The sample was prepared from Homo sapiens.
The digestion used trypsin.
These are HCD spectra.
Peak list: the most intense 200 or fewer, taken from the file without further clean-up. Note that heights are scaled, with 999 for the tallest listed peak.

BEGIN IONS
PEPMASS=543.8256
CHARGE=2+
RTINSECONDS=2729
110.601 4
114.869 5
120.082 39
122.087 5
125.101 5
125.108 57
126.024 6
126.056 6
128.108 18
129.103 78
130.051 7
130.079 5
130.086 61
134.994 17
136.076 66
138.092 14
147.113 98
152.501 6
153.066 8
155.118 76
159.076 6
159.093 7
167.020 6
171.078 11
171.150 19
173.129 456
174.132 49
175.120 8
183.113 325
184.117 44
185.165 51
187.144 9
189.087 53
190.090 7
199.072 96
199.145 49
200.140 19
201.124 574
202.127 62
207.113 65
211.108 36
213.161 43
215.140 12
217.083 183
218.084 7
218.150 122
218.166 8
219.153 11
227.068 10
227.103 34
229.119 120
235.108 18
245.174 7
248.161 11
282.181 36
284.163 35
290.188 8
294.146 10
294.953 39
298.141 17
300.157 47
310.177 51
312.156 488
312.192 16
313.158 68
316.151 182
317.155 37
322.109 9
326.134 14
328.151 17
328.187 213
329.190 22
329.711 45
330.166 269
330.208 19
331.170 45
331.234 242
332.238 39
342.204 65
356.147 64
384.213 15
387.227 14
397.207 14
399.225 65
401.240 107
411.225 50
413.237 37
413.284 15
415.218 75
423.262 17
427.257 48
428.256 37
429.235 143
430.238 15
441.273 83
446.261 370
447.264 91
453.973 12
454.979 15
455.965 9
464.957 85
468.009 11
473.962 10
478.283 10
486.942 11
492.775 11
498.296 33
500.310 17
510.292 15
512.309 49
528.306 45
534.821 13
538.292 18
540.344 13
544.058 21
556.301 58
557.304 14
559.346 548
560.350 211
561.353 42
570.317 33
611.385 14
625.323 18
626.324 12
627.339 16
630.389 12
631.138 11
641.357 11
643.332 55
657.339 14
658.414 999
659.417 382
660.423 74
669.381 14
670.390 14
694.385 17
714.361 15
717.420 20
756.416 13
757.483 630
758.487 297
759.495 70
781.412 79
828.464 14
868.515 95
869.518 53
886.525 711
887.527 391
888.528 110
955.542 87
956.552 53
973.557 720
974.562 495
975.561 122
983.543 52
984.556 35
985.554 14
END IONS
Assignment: LSEVVIDLAK (high)
Mods: none
Calculated monoisotopic mass: 1085.6332 Da
Organism: Homo sapiens
Neutral mass: 1085.637 Da
Order not fixed by the main ion series: none
Annotated peaks: 129.103 y1-H2O, 130.086 y1-NH3, 147.113 y1, 171.150 internal-VV-CO, 173.129 a2, 174.132 a2 isotope, 183.113 b2-H2O, 184.117 b2-H2O isotope, 185.165 internal-VI-CO, 189.087 internal-SE-CO, 190.090 internal-SE-CO isotope, 199.072 internal-SE-H2O, 199.145 internal-VV, 200.140 y2-H2O, 201.124 b2, 202.127 b2 isotope, 211.108 internal-EV-H2O, 213.161 internal-VI, 217.083 internal-SE, 218.084 internal-SE isotope, 218.150 y2, 219.153 y2 isotope, 229.119 internal-EV, 298.141 internal-SEV-H2O, 300.157 internal-DLA, 310.177 internal-EVV-H2O, 312.156 b3-H2O, 313.158 b3-H2O isotope, 316.151 internal-SEV, 317.155 internal-SEV isotope, 328.187 internal-EVV, 329.190 internal-EVV isotope, 329.711 y6++, 330.166 b3, 331.170 b3 isotope, 331.234 y3, 332.238 y3 isotope, 342.204 internal-IDL, 401.240 a4, 411.225 b4-H2O, 413.237 internal-IDLA, 415.218 internal-SEVV, 427.257 internal-VVID, 429.235 b4, 430.238 b4 isotope, 441.273 internal-EVVI, 446.261 y4, 447.264 y4 isotope, 500.310 a5, 510.292 b5-H2O, 528.306 b5, 534.821 p-H2O++, 559.346 y5, 560.350 y5 isotope, 561.353 y5 2nd isotope, 658.414 y6, 659.417 y6 isotope, 660.423 y6 2nd isotope, 756.416 b7, 757.483 y7, 758.487 y7 isotope, 759.495 y7 2nd isotope, 868.515 y8-H2O, 869.518 y8-H2O isotope, 886.525 y8, 887.527 y8 isotope, 888.528 y8 2nd isotope, 955.542 y9-H2O, 956.552 y9-H2O isotope, 973.557 y9, 974.562 y9 isotope, 975.561 y9 2nd isotope